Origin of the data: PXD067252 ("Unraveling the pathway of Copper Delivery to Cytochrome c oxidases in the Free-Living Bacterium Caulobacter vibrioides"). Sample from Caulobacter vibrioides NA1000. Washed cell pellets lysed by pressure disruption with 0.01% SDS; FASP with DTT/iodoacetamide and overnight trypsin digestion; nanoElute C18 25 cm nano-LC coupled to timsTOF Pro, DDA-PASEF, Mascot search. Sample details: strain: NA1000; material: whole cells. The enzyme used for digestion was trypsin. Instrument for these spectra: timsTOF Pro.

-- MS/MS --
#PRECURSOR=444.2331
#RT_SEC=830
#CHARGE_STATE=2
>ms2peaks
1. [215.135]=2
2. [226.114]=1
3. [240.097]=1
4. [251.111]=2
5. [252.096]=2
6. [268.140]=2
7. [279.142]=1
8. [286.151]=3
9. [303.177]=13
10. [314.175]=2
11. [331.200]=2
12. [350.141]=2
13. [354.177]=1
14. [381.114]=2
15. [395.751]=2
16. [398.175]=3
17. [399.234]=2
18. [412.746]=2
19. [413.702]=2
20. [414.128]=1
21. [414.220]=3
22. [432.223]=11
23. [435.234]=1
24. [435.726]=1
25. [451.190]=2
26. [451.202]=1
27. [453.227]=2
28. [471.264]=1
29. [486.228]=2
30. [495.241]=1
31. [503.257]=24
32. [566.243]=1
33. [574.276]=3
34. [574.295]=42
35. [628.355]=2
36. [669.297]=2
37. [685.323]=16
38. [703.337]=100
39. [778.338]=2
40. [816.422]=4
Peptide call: AIEAAEQR
Chance of being right: 99%
Not ruled out: none close
Elemental formula: C36H62N12O14; Calculated mass: 886.4508 Da; Precursor error: +0.9 ppm; Explained intensity: 81%; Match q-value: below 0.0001; Observed mass: 886.452 Da; Order not fixed by the main ion series: Q7-R8
Fragment assignments: 286.151 [y2-NH3], 303.177 [y2], 314.175 [b3], 432.223 [y3], 486.228 [y4-NH3], 503.257 [y4], 574.295 [y5], 685.323 [y6-H2O], 703.337 [y6], 816.422 [y7]